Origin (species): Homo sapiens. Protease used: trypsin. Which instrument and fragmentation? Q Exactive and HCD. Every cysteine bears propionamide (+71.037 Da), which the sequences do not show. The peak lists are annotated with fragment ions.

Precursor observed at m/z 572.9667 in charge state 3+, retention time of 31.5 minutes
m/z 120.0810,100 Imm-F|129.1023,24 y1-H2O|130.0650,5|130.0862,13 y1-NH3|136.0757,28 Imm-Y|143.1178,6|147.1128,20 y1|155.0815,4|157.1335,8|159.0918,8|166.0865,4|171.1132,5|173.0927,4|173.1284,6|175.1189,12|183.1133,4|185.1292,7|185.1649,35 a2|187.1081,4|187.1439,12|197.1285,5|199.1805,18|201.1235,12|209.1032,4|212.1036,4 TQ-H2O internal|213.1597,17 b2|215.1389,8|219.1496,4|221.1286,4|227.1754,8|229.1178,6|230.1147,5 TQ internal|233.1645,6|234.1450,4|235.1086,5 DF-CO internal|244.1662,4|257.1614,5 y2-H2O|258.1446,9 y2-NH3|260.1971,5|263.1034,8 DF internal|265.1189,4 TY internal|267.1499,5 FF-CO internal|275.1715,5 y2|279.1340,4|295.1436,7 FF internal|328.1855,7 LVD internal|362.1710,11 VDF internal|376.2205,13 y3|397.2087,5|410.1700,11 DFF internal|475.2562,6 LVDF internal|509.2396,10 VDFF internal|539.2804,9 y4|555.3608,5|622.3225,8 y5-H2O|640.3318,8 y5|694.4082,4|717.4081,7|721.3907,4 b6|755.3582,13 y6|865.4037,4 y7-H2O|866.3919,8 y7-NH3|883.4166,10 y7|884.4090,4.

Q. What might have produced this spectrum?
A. VLVDFFIQDTYTQK (confidence 99%)

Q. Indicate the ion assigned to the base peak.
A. What appears at m/z 120.0810 is Imm-F, namely the immonium ion of phenylalanine.

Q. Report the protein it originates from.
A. Band 3 anion transport protein (SLC4A1, P02730), residues 618 to 631.